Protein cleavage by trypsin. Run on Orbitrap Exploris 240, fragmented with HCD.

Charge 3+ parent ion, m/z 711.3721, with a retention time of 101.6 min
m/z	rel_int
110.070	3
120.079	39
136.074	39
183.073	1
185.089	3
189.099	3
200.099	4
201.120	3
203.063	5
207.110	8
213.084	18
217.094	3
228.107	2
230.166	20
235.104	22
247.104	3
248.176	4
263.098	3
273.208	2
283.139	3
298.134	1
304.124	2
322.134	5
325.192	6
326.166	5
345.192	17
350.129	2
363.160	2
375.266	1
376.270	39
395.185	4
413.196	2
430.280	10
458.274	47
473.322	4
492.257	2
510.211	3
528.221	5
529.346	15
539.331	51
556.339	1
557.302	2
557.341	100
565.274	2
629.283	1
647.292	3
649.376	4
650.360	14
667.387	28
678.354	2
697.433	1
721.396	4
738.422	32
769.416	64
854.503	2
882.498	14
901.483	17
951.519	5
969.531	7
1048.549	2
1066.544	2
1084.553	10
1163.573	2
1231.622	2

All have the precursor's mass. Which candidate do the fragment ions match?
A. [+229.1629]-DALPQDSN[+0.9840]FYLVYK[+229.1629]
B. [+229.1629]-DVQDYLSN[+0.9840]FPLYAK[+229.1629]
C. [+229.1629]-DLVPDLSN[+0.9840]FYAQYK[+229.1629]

C
A count of matched b and y ions gives 3 for A, 2 for B and 15 for C.

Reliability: 99%
Marked peaks: 376.270 y1 | 539.331 y2 | 667.387 y3 | 738.422 y4 | 901.483 y5 | 1048.549 y6 | 1163.573 y7 | 345.192 b1 | 458.274 b2 | 557.341 b3 | 769.416 b5 | 882.498 b6 | 969.531 b7 | 1084.553 b8 | 1231.622 b9 | 649.376 y3-H2O | 650.360 y3-NH3 | 721.396 y4-NH3 | 951.519 b7-H2O | 1066.544 b8-H2O | 430.280 a2 | 529.346 a3 | 854.503 a6 | 185.089 internal PD-CO | 200.099 internal AQ | 201.120 internal LS | 203.063 internal SN[+0.9840] | 207.110 internal YA-CO | 213.084 internal PD | 235.104 internal YA | 263.098 internal N[+0.9840]F | 326.166 internal PDL | 350.129 internal SN[+0.9840]F | 363.160 internal YAQ | 413.196 internal PDLS | 528.221 internal PDLSN[+0.9840] | 120.079 immonium F | 136.074 immonium Y | 230.166 cleaved tag